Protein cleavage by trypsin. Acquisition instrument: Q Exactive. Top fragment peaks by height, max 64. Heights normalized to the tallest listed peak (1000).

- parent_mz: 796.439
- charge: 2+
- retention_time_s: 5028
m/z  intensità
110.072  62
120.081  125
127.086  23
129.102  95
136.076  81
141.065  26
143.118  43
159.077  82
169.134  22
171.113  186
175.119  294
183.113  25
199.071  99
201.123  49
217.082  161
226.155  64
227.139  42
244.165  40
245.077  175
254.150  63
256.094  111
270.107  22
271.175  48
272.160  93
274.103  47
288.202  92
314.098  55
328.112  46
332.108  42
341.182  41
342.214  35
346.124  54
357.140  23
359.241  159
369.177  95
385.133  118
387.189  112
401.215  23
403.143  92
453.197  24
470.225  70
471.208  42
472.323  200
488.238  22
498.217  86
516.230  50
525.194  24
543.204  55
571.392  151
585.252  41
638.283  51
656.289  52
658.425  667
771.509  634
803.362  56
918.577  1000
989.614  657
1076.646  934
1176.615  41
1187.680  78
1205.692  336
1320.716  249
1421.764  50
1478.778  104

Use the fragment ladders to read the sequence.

The neutral mass calculated from the precursor m/z 796.439 and charge 2+ is 1590.863 Da.

The y ions, taken from the C-terminus, build up from water plus a proton (19.018):
y1 175.119: +156.101 = R
y2 288.202: +113.083 = L/I
y3 359.241: +71.039 = A
y4 472.323: +113.082 = L/I
y5 571.392: +99.069 = V
y6 658.425: +87.033 = S
y7 771.509: +113.084 = L/I
y8 918.577: +147.068 = F
y9 989.614: +71.037 = A
y10 1076.646: +87.032 = S
y11 1205.692: +129.046 = E
y12 1320.716: +115.024 = D
y13 1421.764: +101.048 = T
y14 1478.778: +57.014 = G
The gap from the last y ion to the whole peptide (MH+) is 113.09, which corresponds to L/I

b ions: N-terminus first, starting mass one proton (1.007):
b2 171.113: +170.106 = a gap that fits A + V, or G + L/I (order open)
b3 272.160: +101.047 = T
b4 387.189: +115.029 = D
b5 516.230: +129.041 = E

With a calculated mass of 1590.862 Da, LGTDESAFLSVLAIR is the matched peptide. The masses do not tell L from I, so that choice is not read from the ladders.

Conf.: near certain, 99%
Marked peaks:
120.081 imm(F)
141.065 GT-18 internal
143.118 a(2)
159.077 GT internal
171.113 b(2)
175.119 y(1)
183.113 LS-18 internal
199.071 TD-18 internal
201.123 LS internal
217.082 TD internal
244.165 a(3)
245.077 DE internal
254.150 b(3)-18
256.094 GTD-18 internal
271.175 y(2)-17
272.160 b(3)
274.103 GTD internal
288.202 y(2)
314.098 DES-18 internal
328.112 TDE-18 internal
332.108 DES internal
342.214 y(3)-17
346.124 TDE internal
359.241 y(3)
369.177 b(4)-18
387.189 b(4)
403.143 GTDE internal
472.323 y(4)
488.238 a(5)
498.217 b(5)-18
516.230 b(5)
571.392 y(5)
585.252 b(6)-18
656.289 b(7)-18
658.425 y(6)
771.509 y(7)
803.362 b(8)-18
918.577 y(8)
989.614 y(9)
1076.646 y(10)
1187.680 y(11)-18
1205.692 y(11)
1320.716 y(12)
1421.764 y(13)
1478.778 y(14)